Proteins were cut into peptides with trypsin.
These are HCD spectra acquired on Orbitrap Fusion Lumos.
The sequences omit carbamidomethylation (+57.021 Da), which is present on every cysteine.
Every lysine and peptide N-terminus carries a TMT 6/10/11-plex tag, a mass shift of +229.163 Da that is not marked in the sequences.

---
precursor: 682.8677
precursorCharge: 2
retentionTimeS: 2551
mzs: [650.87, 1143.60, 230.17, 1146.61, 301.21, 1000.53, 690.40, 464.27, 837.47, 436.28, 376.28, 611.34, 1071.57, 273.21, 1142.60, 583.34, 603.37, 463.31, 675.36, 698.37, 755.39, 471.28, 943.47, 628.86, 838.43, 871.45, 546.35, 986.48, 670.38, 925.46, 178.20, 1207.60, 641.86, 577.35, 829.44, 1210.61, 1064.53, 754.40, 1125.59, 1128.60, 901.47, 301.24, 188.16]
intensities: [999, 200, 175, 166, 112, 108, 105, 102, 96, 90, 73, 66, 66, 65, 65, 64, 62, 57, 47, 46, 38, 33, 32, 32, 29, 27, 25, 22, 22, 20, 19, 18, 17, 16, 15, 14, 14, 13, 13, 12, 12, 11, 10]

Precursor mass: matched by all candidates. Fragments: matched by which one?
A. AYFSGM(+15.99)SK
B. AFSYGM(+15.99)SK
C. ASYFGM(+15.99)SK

AYFSGM(+15.99)SK (A). b and y ions matched in the spectrum: 10 for A, 6 for B and 6 for C.

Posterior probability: 0.99
Ions assigned: whole tag 230.17; a1 273.21; b1 301.21; y1 376.28; a2 436.28; y2 463.31; b2 464.27; y3-CH4SO 546.35; a3 583.34; y4-CH4SO 603.37; b3 611.34; parent-CH4SO^2+ 650.87; a4 670.38; y5-CH4SO 690.40; b4 698.37; y5 754.40; b5 755.39; y6-CH4SO 837.47; b6-CH4SO 838.43; y6 901.47; b7-CH4SO 925.46; y7-CH4SO 1000.53; y7 1064.53